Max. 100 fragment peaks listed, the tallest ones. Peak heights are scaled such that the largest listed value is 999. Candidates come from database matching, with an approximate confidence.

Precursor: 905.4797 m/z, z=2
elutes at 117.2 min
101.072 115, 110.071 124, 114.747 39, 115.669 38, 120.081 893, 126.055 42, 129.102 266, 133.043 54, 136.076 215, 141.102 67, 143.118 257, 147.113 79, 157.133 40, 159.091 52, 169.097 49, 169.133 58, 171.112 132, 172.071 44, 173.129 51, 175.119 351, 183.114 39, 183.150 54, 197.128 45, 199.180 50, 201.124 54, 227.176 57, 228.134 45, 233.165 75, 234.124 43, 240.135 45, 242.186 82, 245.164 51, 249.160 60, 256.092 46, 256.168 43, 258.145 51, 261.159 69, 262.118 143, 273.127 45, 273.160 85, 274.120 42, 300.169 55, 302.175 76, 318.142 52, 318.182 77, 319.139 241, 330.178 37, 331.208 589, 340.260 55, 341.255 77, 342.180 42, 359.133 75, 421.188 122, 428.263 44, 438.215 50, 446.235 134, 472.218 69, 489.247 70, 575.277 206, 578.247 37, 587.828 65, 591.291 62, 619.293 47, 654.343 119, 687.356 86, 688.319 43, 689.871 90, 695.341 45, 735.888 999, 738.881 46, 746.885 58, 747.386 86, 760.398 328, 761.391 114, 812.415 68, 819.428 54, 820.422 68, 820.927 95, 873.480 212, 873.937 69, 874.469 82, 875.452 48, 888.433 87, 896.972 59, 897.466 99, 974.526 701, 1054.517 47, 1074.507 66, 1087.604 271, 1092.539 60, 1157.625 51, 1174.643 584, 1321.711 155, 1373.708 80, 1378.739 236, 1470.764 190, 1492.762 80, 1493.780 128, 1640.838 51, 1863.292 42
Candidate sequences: {"GIFNGFSITLK[Carbamidomethyl]EDGVR": "strong, 90%"}
Elemental formula: C81H128N22O25; Calculated monoisotopic mass: 1808.9421 Da; Error: +1.5 ppm; Bond coverage: 13 of 15; From protein: Solute carrier family 25 member 3 (Slc25a3, Q8VEM8); Organism: Mus musculus; Order taken from the database: G1-I2, G14-V15
Identified fragments: imm(F) at 120.08 | a2 at 143.12 | b2 at 171.11 | NG internal at 172.07 | SI-CO internal at 173.13 | y1 at 175.12 | SI-H2O internal at 183.11 | SI internal at 201.12 | IF-CO internal at 233.17 | FN-CO internal at 234.12 | IF internal at 261.16 | FN internal at 262.12 | b3-H2O at 300.17 | b3 at 318.18 | FNG internal at 319.14 | y3 at 331.21 | y4 at 446.24 | b5-NH3 at 472.22 | b5 at 489.25 | y5 at 575.28 | y10++ at 587.83 | b6-NH3 at 619.29 | y12++ at 689.87 | y13++ at 746.89 | y13++ 13C at 747.39 | y6 at 760.40 | y14++ at 820.42 | y14++ 13C at 820.93 | y7 at 873.48 | prec-NH3++ at 896.97 | y8 at 974.53 | y9 at 1087.60 | y10-NH3 at 1157.63 | y10 at 1174.64 | y11 at 1321.71 | y12 at 1378.74 | y13 at 1492.76

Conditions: The sample under study is from Mus musculus. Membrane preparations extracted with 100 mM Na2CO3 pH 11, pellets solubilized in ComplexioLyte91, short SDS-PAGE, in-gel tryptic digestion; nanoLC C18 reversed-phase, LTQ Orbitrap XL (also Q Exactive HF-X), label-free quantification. Proteolysis was carried out with trypsin.